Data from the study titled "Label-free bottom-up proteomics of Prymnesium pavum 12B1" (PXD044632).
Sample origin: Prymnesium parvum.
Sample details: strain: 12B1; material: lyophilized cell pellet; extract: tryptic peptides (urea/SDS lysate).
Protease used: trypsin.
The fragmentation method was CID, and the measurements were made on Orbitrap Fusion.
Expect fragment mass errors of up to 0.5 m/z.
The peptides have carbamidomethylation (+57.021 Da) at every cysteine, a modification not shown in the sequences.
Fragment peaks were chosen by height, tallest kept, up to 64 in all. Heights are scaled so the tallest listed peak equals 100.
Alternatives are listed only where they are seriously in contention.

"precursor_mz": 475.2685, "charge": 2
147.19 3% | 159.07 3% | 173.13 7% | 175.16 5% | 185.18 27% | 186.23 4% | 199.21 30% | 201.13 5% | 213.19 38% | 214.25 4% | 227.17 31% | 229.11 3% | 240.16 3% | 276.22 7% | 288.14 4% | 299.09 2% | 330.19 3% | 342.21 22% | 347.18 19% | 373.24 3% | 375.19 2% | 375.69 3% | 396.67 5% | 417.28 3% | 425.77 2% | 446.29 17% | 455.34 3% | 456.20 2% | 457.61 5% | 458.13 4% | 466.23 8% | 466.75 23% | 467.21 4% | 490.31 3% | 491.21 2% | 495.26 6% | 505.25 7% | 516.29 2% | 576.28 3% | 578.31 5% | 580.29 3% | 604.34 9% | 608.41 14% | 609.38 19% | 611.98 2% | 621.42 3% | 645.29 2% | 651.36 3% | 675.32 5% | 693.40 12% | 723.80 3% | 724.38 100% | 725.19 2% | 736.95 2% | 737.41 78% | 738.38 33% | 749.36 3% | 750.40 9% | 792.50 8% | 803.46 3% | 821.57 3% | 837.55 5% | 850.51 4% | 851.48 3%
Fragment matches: 147.19 y1+, 495.26 y4+, 608.41 y5+, 737.41 y6+, 850.51 y7+, 213.19 b2+, 342.21 b3+, 455.34 b4+, 803.46 b7+, 201.13 y2-NH3+, 185.18 a2+, 738.38 y6+ isotope
Best hit: VLELNYAK
Certainty: 95%
Mods: none; Mass error: -5.9 ppm; Bonds covered: 5 of 7; Protein: Farnesyl pyrophosphate synthase (AB1Y20_001521, A0AB34KC95)